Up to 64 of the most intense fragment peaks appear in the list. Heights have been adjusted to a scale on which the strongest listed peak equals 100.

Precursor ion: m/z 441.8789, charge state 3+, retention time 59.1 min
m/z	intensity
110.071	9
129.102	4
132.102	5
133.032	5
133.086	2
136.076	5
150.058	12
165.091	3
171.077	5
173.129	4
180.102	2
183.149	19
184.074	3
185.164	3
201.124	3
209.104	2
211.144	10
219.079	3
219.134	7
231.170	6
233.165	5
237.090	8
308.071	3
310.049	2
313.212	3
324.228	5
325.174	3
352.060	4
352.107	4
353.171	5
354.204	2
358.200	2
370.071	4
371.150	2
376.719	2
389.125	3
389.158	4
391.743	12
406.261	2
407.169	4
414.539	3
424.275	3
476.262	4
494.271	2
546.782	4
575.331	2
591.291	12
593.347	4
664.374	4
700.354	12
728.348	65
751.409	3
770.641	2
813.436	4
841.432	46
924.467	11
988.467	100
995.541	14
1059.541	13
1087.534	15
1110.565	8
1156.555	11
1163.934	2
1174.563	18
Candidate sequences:
* RPSSYHIM(ox)VSM [almost certain]
Mods: oxidation on M8; Error: +2.8 ppm; Bonds covered: 6 of 10; Protein: Mucin-2 (MUC2, Q02817); Protein positions: 486-496; Observed mass: 1322.615 Da
What each peak is: 150.058 -> y1; 237.090 -> y2; 591.291 -> b5; 728.348 -> b6; 841.432 -> b7; 988.467 -> b8; 1087.534 -> b9; 1174.563 -> b10; 219.079 -> y2-H2O; 924.467 -> b8-CH4SO; 1110.565 -> b10-CH4SO; 1156.555 -> b10-H2O; 700.354 -> a6; 813.436 -> a7; 1059.541 -> a9; 110.071 -> immonium H; 136.076 -> immonium Y

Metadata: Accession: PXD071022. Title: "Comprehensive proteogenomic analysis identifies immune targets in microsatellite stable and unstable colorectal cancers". Organism: Homo sapiens. The sample: material: primary tumor tissue (colon); clinical group: mucinous adenocarcinoma; extract: HLA class I peptides (W6/32 immunoprecipitation). Was there a digestion step? No, the peptides were measured without protease treatment. The data come from Orbitrap Ascend.